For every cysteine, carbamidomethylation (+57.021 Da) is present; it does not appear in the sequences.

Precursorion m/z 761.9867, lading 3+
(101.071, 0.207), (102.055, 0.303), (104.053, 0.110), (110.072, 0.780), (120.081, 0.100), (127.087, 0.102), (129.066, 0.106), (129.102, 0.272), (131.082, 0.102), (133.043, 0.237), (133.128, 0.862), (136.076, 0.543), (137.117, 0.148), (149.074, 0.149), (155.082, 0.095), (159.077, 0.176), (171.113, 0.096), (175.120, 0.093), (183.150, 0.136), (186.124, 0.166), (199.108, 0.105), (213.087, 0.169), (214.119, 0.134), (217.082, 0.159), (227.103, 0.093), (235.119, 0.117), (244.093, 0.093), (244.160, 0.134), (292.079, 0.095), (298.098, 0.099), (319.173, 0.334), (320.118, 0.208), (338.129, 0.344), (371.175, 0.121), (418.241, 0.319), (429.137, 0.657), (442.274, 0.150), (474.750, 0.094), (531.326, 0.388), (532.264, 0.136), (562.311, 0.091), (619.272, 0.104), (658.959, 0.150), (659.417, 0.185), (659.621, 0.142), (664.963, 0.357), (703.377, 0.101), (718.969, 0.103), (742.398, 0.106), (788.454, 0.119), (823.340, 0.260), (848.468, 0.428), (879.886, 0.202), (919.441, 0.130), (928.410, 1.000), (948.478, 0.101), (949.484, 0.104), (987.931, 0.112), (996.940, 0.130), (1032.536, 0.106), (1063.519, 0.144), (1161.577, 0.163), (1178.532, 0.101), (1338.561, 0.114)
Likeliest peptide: MCHPLCFCDDCEKLVSGR [0.99]
Mods: only the fixed ones
Formula: C92H146N28O30S5
Theoretical neutral mass: 2282.9363 Da
Precursor error: +0.9 ppm
Matched intensity: 51%
Bond coverage: 14 of 17
Protein match: Ankyrin repeat domain-containing protein 27 (ANKRD27, Q96NW4)
Protein positions: 430-447
Measured neutral mass: 2282.938 Da
Peak annotations:
(101.071, 0.207) <none>, (102.055, 0.303) <imm. E>, (104.053, 0.110) <imm. M>, (110.072, 0.780) <imm. H>, (120.081, 0.100) <imm. F>, (127.087, 0.102) <none>, (129.066, 0.106) <none>, (129.102, 0.272) <none>, (131.082, 0.102) <none>, (133.043, 0.237) <imm. C(cam)>, (133.128, 0.862) <none>, (136.076, 0.543) <none>, (137.117, 0.148) <none>, (149.074, 0.149) <none>, (155.082, 0.095) <none>, (159.077, 0.176) <none>, (171.113, 0.096) <none>, (175.120, 0.093) <y1>, (183.150, 0.136) <none>, (186.124, 0.166) <none>, (199.108, 0.105) <none>, (213.087, 0.169) <none>, (214.119, 0.134) <none>, (217.082, 0.159) <none>, (227.103, 0.093) <none>, (235.119, 0.117) <internal HP>, (244.093, 0.093) <none>, (244.160, 0.134) <none>, (292.079, 0.095) <b2>, (298.098, 0.099) <internal CH>, (319.173, 0.334) <y3>, (320.118, 0.208) <none>, (338.129, 0.344) <none>, (371.175, 0.121) <internal PLC>, (418.241, 0.319) <y4>, (429.137, 0.657) <b3>, (442.274, 0.150) <none>, (474.750, 0.094) <y8++>, (531.326, 0.388) <y5>, (532.264, 0.136) <y9++>, (562.311, 0.091) <none>, (619.272, 0.104) <y15+++>, (658.959, 0.150) <none>, (659.417, 0.185) <y6>, (659.621, 0.142) <none>, (664.963, 0.357) <y16+++>, (703.377, 0.101) <none>, (718.969, 0.103) <none>, (742.398, 0.106) <none>, (788.454, 0.119) <y7>, (823.340, 0.260) <y13++>, (848.468, 0.428) <none>, (879.886, 0.202) <y14++>, (919.441, 0.130) <none>, (928.410, 1.000) <y15++>, (948.478, 0.101) <none>, (949.484, 0.104) <none>, (987.931, 0.112) <y16-H2O++>, (996.940, 0.130) <y16++>, (1032.536, 0.106) <none>, (1063.519, 0.144) <y9>, (1161.577, 0.163) <none>, (1178.532, 0.101) <y10>, (1338.561, 0.114) <y11>

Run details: Sample origin: Homo sapiens. Conditions of this sample: extract: whole proteome; method: triplex SILAC (light/medium/heavy), basic reversed-phase fractionation, Q Exactive; silac mix: light DMSO, medium lenalidomide 1 uM, heavy lenalidomide 10 uM; fraction: 08. Enzymatic digestion was performed using trypsin. Acquired with HCD fragmentation.